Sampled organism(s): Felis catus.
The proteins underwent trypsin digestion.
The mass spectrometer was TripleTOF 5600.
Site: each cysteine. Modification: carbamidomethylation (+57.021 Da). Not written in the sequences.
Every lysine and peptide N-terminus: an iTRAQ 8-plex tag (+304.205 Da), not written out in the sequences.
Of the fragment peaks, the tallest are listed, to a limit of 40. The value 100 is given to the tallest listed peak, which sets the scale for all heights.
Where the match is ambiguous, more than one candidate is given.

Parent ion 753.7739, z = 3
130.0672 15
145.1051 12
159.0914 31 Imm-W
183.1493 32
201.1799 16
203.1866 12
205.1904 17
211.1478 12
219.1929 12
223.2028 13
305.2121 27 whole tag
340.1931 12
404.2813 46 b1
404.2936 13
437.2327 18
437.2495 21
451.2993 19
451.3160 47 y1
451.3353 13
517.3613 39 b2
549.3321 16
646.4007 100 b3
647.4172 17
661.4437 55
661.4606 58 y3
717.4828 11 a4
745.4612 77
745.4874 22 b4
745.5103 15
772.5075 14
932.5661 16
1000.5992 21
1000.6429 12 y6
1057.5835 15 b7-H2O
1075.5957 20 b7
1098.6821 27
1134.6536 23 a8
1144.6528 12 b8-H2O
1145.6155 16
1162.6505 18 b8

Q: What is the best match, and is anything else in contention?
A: VLEVWSGSPPLEPLK
How sure: very strong, 99%
Alternatives: none

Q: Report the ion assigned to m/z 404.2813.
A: It is b1 at m/z 404.2813: the first residue (V), charge 1+.

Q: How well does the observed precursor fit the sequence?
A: The m/z should be 753.7785 in theory, so the error is -6.1 ppm.